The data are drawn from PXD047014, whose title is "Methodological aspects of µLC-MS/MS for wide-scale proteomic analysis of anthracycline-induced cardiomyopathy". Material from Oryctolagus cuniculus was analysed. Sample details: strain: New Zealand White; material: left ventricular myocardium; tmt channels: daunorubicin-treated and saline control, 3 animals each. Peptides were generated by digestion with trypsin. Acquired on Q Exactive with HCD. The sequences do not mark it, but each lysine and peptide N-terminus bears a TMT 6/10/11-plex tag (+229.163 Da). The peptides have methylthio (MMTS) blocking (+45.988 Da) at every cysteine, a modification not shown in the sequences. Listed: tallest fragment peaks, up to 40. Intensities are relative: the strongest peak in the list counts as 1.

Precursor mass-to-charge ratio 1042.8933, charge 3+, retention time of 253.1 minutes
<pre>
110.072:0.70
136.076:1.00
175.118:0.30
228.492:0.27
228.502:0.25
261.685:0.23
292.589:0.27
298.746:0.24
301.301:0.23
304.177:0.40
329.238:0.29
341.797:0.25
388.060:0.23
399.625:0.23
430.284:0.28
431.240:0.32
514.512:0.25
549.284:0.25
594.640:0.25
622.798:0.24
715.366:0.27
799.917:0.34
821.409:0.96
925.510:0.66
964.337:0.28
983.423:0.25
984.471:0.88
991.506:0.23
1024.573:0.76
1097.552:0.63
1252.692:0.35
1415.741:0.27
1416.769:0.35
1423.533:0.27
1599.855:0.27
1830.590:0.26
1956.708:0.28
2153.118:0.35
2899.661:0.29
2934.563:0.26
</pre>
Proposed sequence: VTICEYLPPHVAIYIDVPVPEIQSR, 99%
Mods: only the fixed ones
Elemental formula: C141[13C]4H229N32[15N]O39S2
Calculated mass: 3125.6496 Da
Error: +2.7 ppm
Bond coverage: 12 of 24
Protein: NADH dehydrogenase [ubiquinone] 1 alpha subcomplex subunit 10, mitochondrial (NDUFA10, A0A5F9D9G8)
Protein positions: 193-217
Species: Oryctolagus cuniculus
Stretches of unproven order: I3-E5, P8-V11, I15-D16, P18-S24
Peak identities:
136.076 imm Y
821.409 b5
984.471 b6
1024.573 y9
110.072 imm H
925.510 y8
1097.552 b7
1252.692 y11
799.917 b12++
431.240 internal PPHV
175.118 y1
329.238 b1
430.284 b2
1599.855 y14
1415.741 y12
2934.563 b24-H2O